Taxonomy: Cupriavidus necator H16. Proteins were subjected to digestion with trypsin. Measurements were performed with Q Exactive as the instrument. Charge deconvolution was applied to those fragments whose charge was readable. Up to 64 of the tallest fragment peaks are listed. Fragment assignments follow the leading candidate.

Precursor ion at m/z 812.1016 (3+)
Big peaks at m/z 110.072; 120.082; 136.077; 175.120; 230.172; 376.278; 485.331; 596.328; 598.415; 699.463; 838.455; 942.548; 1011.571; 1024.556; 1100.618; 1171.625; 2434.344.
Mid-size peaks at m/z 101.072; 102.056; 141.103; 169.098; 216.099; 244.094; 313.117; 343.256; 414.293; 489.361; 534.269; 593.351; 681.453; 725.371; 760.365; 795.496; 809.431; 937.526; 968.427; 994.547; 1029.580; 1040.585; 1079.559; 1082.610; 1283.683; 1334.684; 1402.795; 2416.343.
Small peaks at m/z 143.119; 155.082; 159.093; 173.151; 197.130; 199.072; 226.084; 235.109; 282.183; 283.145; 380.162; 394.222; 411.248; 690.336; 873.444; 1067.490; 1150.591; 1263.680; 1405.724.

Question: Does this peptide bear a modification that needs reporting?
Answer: Yes, it has a TMT 6/10/11-plex tag on the N-terminus.

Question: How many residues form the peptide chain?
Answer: The peptide is 20 residues long.

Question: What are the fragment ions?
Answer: 175.120 y1 | 411.248 y3 | 596.328 y5 | 725.371 y6 | 838.455 y7 | 937.526 y8 | 1024.556 y9 | 1171.625 y10 | 1334.684 y11 | 1405.724 y12 | 343.256 b1 | 414.293 b2 | 485.331 b3 | 598.415 b4 | 699.463 b5 | 942.548 b7 | 1029.580 b8 | 1100.618 b9 | 1263.680 b10 | 394.222 y3-NH3 | 681.453 b5-H2O | 795.496 b6-H2O | 1011.571 b8-H2O | 1082.610 b9-H2O | 216.099 internal TN | 226.084 internal NE-H2O | 235.109 internal AY | 244.094 internal NE | 101.072 imm(Q) | 102.056 imm(E) | 110.072 imm(H) | 120.082 imm(F) | 136.077 imm(Y) | 230.172 intact tag

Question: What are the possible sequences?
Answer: (tmt)-LAALTNESAYFSVLEGQHVR (confidence 0.99)

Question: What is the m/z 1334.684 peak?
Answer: Identity of m/z 1334.684: y11 - the last 11 residues (YFSVLEGQHVR), charge 1+.